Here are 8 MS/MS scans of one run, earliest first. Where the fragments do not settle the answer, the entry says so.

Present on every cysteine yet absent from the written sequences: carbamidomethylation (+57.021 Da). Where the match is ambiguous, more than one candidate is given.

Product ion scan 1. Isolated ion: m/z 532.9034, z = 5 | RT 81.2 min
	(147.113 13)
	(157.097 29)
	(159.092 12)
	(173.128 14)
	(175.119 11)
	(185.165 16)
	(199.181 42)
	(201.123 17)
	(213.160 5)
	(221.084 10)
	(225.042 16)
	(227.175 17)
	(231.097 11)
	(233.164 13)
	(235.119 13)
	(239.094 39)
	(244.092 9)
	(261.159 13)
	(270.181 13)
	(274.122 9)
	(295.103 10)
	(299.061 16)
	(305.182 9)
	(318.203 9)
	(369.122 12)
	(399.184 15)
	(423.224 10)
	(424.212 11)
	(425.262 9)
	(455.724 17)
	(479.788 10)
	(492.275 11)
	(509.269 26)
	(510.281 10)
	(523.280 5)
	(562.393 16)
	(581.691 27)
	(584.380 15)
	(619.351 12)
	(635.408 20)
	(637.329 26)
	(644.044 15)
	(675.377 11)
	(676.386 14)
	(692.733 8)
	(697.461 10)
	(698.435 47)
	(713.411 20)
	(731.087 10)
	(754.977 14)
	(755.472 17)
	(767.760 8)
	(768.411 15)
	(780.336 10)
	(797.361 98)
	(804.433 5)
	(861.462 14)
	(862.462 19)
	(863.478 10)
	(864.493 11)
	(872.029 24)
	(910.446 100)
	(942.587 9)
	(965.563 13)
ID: ILDQNFGEPHIPSRLPPLPLHIR as its M+1 isotope [90%]
Explained peaks:
	(147.113 13) (?)
	(157.097 29) (?)
	(159.092 12) (?)
	(173.128 14) (?)
	(175.119 11) (y1)
	(185.165 16) (?)
	(199.181 42) (a2)
	(201.123 17) (?)
	(213.160 5) (?)
	(221.084 10) (?)
	(225.042 16) (?)
	(227.175 17) (b2)
	(231.097 11) (?)
	(233.164 13) (?)
	(235.119 13) (?)
	(239.094 39) (?)
	(244.092 9) (?)
	(261.159 13) (?)
	(270.181 13) (?)
	(274.122 9) (?)
	(295.103 10) (?)
	(299.061 16) (?)
	(305.182 9) (?)
	(318.203 9) (y5(2+))
	(369.122 12) (?)
	(399.184 15) (?)
	(423.224 10) (?)
	(424.212 11) (?)
	(425.262 9) (y3)
	(455.724 17) (?)
	(479.788 10) (?)
	(492.275 11) (?)
	(509.269 26) (?)
	(510.281 10) (?)
	(523.280 5) (?)
	(562.393 16) (?)
	(581.691 27) (y15(3+))
	(584.380 15) (?)
	(619.351 12) (?)
	(635.408 20) (?)
	(637.329 26) (?)
	(644.044 15) (?)
	(675.377 11) (?)
	(676.386 14) (?)
	(692.733 8) (y18(3+))
	(697.461 10) (?)
	(698.435 47) (y12(2+))
	(713.411 20) (?)
	(731.087 10) (?)
	(754.977 14) (y13(2+))
	(755.472 17) (y13(2+) 13C)
	(767.760 8) (?)
	(768.411 15) (?)
	(780.336 10) (?)
	(797.361 98) (?)
	(804.433 5) (?)
	(861.462 14) (?)
	(862.462 19) (?)
	(863.478 10) (?)
	(864.493 11) (?)
	(872.029 24) (y15(2+))
	(910.446 100) (?)
	(942.587 9) (y8)
	(965.563 13) (?)

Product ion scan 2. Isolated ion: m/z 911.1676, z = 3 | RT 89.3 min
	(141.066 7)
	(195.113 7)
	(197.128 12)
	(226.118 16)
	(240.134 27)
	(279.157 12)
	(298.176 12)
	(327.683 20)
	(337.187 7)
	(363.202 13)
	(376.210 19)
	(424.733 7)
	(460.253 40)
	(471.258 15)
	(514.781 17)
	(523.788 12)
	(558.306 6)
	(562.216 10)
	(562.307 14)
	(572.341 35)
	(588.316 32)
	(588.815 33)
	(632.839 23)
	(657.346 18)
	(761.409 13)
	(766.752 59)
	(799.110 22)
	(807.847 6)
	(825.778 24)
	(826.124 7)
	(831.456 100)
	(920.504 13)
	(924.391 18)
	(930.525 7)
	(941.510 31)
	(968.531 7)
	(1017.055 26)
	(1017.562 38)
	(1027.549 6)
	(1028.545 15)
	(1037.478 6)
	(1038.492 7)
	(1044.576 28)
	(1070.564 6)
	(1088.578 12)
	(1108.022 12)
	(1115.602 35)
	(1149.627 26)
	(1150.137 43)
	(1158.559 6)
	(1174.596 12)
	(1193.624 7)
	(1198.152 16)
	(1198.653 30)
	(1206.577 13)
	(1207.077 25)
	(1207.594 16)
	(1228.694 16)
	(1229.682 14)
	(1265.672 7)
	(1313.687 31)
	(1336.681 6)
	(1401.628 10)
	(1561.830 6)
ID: (carb)-PVPPPPAPPPPPTFALANTEKPTLNK [90%]
Explained peaks:
	(141.066 7) (b1)
	(195.113 7) (?)
	(197.128 12) (?)
	(226.118 16) (?)
	(240.134 27) (b2)
	(279.157 12) (?)
	(298.176 12) (?)
	(327.683 20) (?)
	(337.187 7) (b3)
	(363.202 13) (int. PPPA)
	(376.210 19) (?)
	(424.733 7) (?)
	(460.253 40) (int. PPPPA)
	(471.258 15) (?)
	(514.781 17) (?)
	(523.788 12) (?)
	(558.306 6) (y10(2+))
	(562.216 10) (?)
	(562.307 14) (?)
	(572.341 35) (y5)
	(588.316 32) (?)
	(588.815 33) (?)
	(632.839 23) (?)
	(657.346 18) (?)
	(761.409 13) (?)
	(766.752 59) (?)
	(799.110 22) (y23(3+))
	(807.847 6) (?)
	(825.778 24) (?)
	(826.124 7) (?)
	(831.456 100) (y24(3+))
	(920.504 13) (?)
	(924.391 18) (?)
	(930.525 7) (y8)
	(941.510 31) (?)
	(968.531 7) (y18(2+))
	(1017.055 26) (y19(2+))
	(1017.562 38) (y19(2+) 13C)
	(1027.549 6) (y9-17)
	(1028.545 15) (?)
	(1037.478 6) (?)
	(1038.492 7) (?)
	(1044.576 28) (y9)
	(1070.564 6) (?)
	(1088.578 12) (?)
	(1108.022 12) (?)
	(1115.602 35) (y10)
	(1149.627 26) (y22(2+))
	(1150.137 43) (y22(2+) 13C)
	(1158.559 6) (?)
	(1174.596 12) (?)
	(1193.624 7) (?)
	(1198.152 16) (y23(2+))
	(1198.653 30) (y23(2+) 13C)
	(1206.577 13) (?)
	(1207.077 25) (?)
	(1207.594 16) (?)
	(1228.694 16) (y11)
	(1229.682 14) (?)
	(1265.672 7) (?)
	(1313.687 31) (?)
	(1336.681 6) (?)
	(1401.628 10) (?)
	(1561.830 6) (?)

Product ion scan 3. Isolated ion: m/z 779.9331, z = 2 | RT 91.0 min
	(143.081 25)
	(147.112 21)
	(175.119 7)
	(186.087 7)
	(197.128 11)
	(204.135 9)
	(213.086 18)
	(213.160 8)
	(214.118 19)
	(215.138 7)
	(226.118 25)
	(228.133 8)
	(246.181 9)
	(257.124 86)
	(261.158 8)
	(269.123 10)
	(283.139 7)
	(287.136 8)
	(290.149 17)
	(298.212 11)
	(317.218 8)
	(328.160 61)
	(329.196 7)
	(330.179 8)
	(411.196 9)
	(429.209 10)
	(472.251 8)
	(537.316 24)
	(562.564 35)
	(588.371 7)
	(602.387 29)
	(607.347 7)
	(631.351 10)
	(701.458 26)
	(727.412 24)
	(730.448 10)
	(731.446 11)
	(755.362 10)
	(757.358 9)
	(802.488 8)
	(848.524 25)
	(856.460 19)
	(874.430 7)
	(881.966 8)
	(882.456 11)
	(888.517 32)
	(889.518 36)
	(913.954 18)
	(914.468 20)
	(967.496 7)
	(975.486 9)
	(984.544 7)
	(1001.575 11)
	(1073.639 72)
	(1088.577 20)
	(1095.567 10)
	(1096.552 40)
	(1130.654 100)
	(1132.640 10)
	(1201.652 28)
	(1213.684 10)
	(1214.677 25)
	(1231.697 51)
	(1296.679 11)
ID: (carb)-VNATGPQFVSGVIVK [99%]
Explained peaks:
	(143.081 25) (b1)
	(147.112 21) (y1)
	(175.119 7) (?)
	(186.087 7) (int. NA)
	(197.128 11) (?)
	(204.135 9) (?)
	(213.086 18) (?)
	(213.160 8) (int. VI)
	(214.118 19) (?)
	(215.138 7) (?)
	(226.118 25) (int. PQ)
	(228.133 8) (?)
	(246.181 9) (y2)
	(257.124 86) (b2)
	(261.158 8) (?)
	(269.123 10) (int. NAT-18)
	(283.139 7) (int. GPQ)
	(287.136 8) (int. NAT)
	(290.149 17) (?)
	(298.212 11) (?)
	(317.218 8) (?)
	(328.160 61) (b3)
	(329.196 7) (?)
	(330.179 8) (?)
	(411.196 9) (b4-18)
	(429.209 10) (b4)
	(472.251 8) (int. PQFV)
	(537.316 24) (y10(2+))
	(562.564 35) (?)
	(588.371 7) (?)
	(602.387 29) (y6)
	(607.347 7) (y12-18(2+))
	(631.351 10) (?)
	(701.458 26) (y7)
	(727.412 24) (?)
	(730.448 10) (?)
	(731.446 11) (?)
	(755.362 10) (?)
	(757.358 9) (?)
	(802.488 8) (?)
	(848.524 25) (y8)
	(856.460 19) (?)
	(874.430 7) (?)
	(881.966 8) (?)
	(882.456 11) (?)
	(888.517 32) (?)
	(889.518 36) (?)
	(913.954 18) (?)
	(914.468 20) (?)
	(967.496 7) (?)
	(975.486 9) (?)
	(984.544 7) (?)
	(1001.575 11) (?)
	(1073.639 72) (y10)
	(1088.577 20) (?)
	(1095.567 10) (?)
	(1096.552 40) (?)
	(1130.654 100) (y11)
	(1132.640 10) (?)
	(1201.652 28) (?)
	(1213.684 10) (y12-18)
	(1214.677 25) (y12-17)
	(1231.697 51) (y12)
	(1296.679 11) (?)

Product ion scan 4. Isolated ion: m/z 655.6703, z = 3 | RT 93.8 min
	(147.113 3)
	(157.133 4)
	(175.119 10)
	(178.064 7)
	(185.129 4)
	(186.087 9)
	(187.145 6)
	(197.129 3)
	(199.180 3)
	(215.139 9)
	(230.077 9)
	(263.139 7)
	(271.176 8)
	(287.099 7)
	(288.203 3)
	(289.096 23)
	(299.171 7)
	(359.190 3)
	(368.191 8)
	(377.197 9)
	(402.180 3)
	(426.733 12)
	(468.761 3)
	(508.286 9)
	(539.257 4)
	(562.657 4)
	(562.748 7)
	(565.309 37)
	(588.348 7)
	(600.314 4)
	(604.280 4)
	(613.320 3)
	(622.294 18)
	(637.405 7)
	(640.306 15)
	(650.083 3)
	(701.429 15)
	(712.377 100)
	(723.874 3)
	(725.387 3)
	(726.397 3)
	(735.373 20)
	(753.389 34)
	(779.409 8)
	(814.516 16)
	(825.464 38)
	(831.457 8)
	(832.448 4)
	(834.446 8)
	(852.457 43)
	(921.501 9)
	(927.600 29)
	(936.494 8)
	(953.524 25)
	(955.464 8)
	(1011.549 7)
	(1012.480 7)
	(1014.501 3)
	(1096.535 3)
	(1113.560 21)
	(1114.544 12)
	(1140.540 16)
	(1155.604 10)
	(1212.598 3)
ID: HTQATTLVCQIFGGYLR [99%]
Explained peaks:
	(147.113 3) (?)
	(157.133 4) (?)
	(175.119 10) (y1)
	(178.064 7) (?)
	(185.129 4) (?)
	(186.087 9) (?)
	(187.145 6) (int. TL-28)
	(197.129 3) (int. TL-18)
	(199.180 3) (?)
	(215.139 9) (int. TL)
	(230.077 9) (?)
	(263.139 7) (?)
	(271.176 8) (y2-17)
	(287.099 7) (?)
	(288.203 3) (y2)
	(289.096 23) (int. CQ)
	(299.171 7) (?)
	(359.190 3) (?)
	(368.191 8) (b7-18(2+))
	(377.197 9) (b7(2+))
	(402.180 3) (int. CQI)
	(426.733 12) (b8(2+))
	(468.761 3) (?)
	(508.286 9) (y4)
	(539.257 4) (b5)
	(562.657 4) (?)
	(562.748 7) (?)
	(565.309 37) (y5)
	(588.348 7) (?)
	(600.314 4) (?)
	(604.280 4) (?)
	(613.320 3) (?)
	(622.294 18) (b6-18)
	(637.405 7) (?)
	(640.306 15) (b6)
	(650.083 3) (?)
	(701.429 15) (?)
	(712.377 100) (y6)
	(723.874 3) (?)
	(725.387 3) (?)
	(726.397 3) (?)
	(735.373 20) (b7-18)
	(753.389 34) (b7)
	(779.409 8) (?)
	(814.516 16) (?)
	(825.464 38) (y7)
	(831.457 8) (?)
	(832.448 4) (?)
	(834.446 8) (b8-18)
	(852.457 43) (b8)
	(921.501 9) (?)
	(927.600 29) (?)
	(936.494 8) (y8-17)
	(953.524 25) (y8)
	(955.464 8) (?)
	(1011.549 7) (?)
	(1012.480 7) (b9)
	(1014.501 3) (?)
	(1096.535 3) (y9-17)
	(1113.560 21) (y9)
	(1114.544 12) (?)
	(1140.540 16) (b10)
	(1155.604 10) (?)
	(1212.598 3) (?)

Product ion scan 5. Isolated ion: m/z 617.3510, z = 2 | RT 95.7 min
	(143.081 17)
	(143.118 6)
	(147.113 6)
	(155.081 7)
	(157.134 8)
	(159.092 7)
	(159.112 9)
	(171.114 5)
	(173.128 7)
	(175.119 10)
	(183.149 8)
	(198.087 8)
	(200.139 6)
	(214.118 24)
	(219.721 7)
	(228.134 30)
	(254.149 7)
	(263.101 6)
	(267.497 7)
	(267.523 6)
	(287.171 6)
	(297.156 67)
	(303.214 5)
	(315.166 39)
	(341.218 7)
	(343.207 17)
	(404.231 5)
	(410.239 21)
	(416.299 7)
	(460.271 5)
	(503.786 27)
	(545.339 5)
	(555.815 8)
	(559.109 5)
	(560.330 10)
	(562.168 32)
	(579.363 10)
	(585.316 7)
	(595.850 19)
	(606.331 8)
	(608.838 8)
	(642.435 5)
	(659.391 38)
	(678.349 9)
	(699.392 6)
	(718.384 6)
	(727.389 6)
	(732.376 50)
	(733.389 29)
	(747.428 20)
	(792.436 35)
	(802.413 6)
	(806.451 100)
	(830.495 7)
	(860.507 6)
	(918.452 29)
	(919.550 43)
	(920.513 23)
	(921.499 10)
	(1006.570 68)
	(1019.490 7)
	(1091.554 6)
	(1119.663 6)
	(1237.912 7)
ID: (carb)-ALSIFNELRK [99%]
Explained peaks:
	(143.081 17) (?)
	(143.118 6) (?)
	(147.113 6) (y1)
	(155.081 7) (?)
	(157.134 8) (?)
	(159.092 7) (?)
	(159.112 9) (?)
	(171.114 5) (?)
	(173.128 7) (?)
	(175.119 10) (?)
	(183.149 8) (?)
	(198.087 8) (?)
	(200.139 6) (a2)
	(214.118 24) (?)
	(219.721 7) (?)
	(228.134 30) (b2)
	(254.149 7) (?)
	(263.101 6) (?)
	(267.497 7) (?)
	(267.523 6) (?)
	(287.171 6) (a3)
	(297.156 67) (b3-18)
	(303.214 5) (y2)
	(315.166 39) (b3)
	(341.218 7) (?)
	(343.207 17) (?)
	(404.231 5) (?)
	(410.239 21) (b4-18)
	(416.299 7) (y3)
	(460.271 5) (y7(2+))
	(503.786 27) (y8(2+))
	(545.339 5) (y4)
	(555.815 8) (?)
	(559.109 5) (?)
	(560.330 10) (y9(2+))
	(562.168 32) (?)
	(579.363 10) (?)
	(585.316 7) (?)
	(595.850 19) (?)
	(606.331 8) (?)
	(608.838 8) (precursor-17(2+))
	(642.435 5) (?)
	(659.391 38) (y5)
	(678.349 9) (?)
	(699.392 6) (?)
	(718.384 6) (?)
	(727.389 6) (?)
	(732.376 50) (?)
	(733.389 29) (?)
	(747.428 20) (?)
	(792.436 35) (?)
	(802.413 6) (?)
	(806.451 100) (y6)
	(830.495 7) (?)
	(860.507 6) (?)
	(918.452 29) (?)
	(919.550 43) (?)
	(920.513 23) (?)
	(921.499 10) (?)
	(1006.570 68) (y8)
	(1019.490 7) (?)
	(1091.554 6) (?)
	(1119.663 6) (y9)
	(1237.912 7) (?)

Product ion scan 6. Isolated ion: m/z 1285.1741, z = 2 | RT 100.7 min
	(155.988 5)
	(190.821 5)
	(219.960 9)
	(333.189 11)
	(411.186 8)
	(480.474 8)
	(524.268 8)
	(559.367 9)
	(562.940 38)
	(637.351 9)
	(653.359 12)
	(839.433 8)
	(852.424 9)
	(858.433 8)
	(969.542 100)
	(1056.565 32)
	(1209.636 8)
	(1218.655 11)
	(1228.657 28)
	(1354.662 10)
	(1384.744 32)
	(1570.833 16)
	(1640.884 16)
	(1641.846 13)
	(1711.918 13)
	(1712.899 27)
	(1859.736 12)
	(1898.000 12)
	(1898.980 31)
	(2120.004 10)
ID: AGQTVTIWAAN(deam)AGVTASPPTDLIWK [50%] or AGQTVTIWAANAGVTASPPTDLIWK as its M+1 isotope [40%]
Explained peaks (top candidate):
	(155.988 5) (?)
	(190.821 5) (?)
	(219.960 9) (?)
	(333.189 11) (y2)
	(411.186 8) (int. PPTD)
	(480.474 8) (?)
	(524.268 8) (int. PPTDL)
	(559.367 9) (y4)
	(562.940 38) (?)
	(637.351 9) (?)
	(653.359 12) (b7-18)
	(839.433 8) (b8-18)
	(852.424 9) (?)
	(858.433 8) (?)
	(969.542 100) (y8)
	(1056.565 32) (y9)
	(1209.636 8) (?)
	(1218.655 11) (?)
	(1228.657 28) (y11)
	(1354.662 10) (?)
	(1384.744 32) (y13)
	(1570.833 16) (y15)
	(1640.884 16) (?)
	(1641.846 13) (y16)
	(1711.918 13) (?)
	(1712.899 27) (y17)
	(1859.736 12) (?)
	(1898.000 12) (?)
	(1898.980 31) (y18)
	(2120.004 10) (?)

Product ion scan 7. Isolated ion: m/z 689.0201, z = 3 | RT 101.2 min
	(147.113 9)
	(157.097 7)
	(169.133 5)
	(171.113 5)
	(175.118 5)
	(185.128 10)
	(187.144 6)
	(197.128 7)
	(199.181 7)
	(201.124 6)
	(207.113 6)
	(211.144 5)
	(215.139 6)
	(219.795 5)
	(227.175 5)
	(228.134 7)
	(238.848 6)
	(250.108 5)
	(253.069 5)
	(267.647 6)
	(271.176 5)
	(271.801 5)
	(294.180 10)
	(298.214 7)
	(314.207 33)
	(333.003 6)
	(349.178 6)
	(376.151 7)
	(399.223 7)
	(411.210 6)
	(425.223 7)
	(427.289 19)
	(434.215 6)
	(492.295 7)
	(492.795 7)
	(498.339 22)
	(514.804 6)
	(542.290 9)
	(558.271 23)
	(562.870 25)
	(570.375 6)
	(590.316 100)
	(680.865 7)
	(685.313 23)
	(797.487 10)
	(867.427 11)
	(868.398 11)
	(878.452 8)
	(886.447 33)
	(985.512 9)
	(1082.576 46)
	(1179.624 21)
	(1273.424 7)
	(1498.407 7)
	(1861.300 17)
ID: SPITGNDLSPPVSFNLMFK as its M+1 isotope [90%]
Explained peaks:
	(147.113 9) (y1)
	(157.097 7) (a2)
	(169.133 5) (int. PV-28)
	(171.113 5) (?)
	(175.118 5) (?)
	(185.128 10) (?)
	(187.144 6) (int. IT-28)
	(197.128 7) (int. PV)
	(199.181 7) (?)
	(201.124 6) (int. LS)
	(207.113 6) (?)
	(211.144 5) (int. PI)
	(215.139 6) (int. IT)
	(219.795 5) (?)
	(227.175 5) (?)
	(228.134 7) (int. NL)
	(238.848 6) (?)
	(250.108 5) (?)
	(253.069 5) (?)
	(267.647 6) (?)
	(271.176 5) (?)
	(271.801 5) (?)
	(294.180 10) (y2)
	(298.214 7) (?)
	(314.207 33) (?)
	(333.003 6) (?)
	(349.178 6) (?)
	(376.151 7) (?)
	(399.223 7) (b4)
	(411.210 6) (?)
	(425.223 7) (y3)
	(427.289 19) (?)
	(434.215 6) (?)
	(492.295 7) (?)
	(492.795 7) (?)
	(498.339 22) (?)
	(514.804 6) (?)
	(542.290 9) (?)
	(558.271 23) (?)
	(562.870 25) (?)
	(570.375 6) (?)
	(590.316 100) (y10(2+))
	(680.865 7) (?)
	(685.313 23) (b7)
	(797.487 10) (?)
	(867.427 11) (b9-18)
	(868.398 11) (b9-17)
	(878.452 8) (?)
	(886.447 33) (y7)
	(985.512 9) (y8)
	(1082.576 46) (y9)
	(1179.624 21) (y10)
	(1273.424 7) (?)
	(1498.407 7) (?)
	(1861.300 17) (?)

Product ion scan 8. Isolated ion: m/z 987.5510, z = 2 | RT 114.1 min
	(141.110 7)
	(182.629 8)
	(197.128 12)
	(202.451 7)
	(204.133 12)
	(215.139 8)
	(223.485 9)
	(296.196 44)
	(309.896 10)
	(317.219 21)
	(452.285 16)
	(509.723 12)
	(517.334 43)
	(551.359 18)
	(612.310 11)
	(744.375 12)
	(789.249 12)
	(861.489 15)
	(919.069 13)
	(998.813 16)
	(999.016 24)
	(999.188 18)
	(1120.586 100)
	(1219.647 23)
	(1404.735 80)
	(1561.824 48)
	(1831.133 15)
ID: ITVVGVGQVGMACAISILGK as its M+1 isotope [90%]
Explained peaks:
	(141.110 7) (?)
	(182.629 8) (?)
	(197.128 12) (b2-18)
	(202.451 7) (?)
	(204.133 12) (y2)
	(215.139 8) (b2)
	(223.485 9) (?)
	(296.196 44) (b3-18)
	(309.896 10) (?)
	(317.219 21) (y3)
	(452.285 16) (b5-18)
	(509.723 12) (?)
	(517.334 43) (y5)
	(551.359 18) (b6-18)
	(612.310 11) (?)
	(744.375 12) (?)
	(789.249 12) (?)
	(861.489 15) (y8)
	(919.069 13) (?)
	(998.813 16) (?)
	(999.016 24) (?)
	(999.188 18) (?)
	(1120.586 100) (y11)
	(1219.647 23) (y12)
	(1404.735 80) (y14)
	(1561.824 48) (?)
	(1831.133 15) (?)

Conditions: Taxonomy: Homo sapiens. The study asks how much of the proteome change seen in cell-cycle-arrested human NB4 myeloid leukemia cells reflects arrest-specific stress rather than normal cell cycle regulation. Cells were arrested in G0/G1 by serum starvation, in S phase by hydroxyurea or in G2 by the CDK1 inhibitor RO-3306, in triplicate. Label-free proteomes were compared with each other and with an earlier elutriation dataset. The proteins were cleaved with trypsin. How were the ions fragmented? By HCD.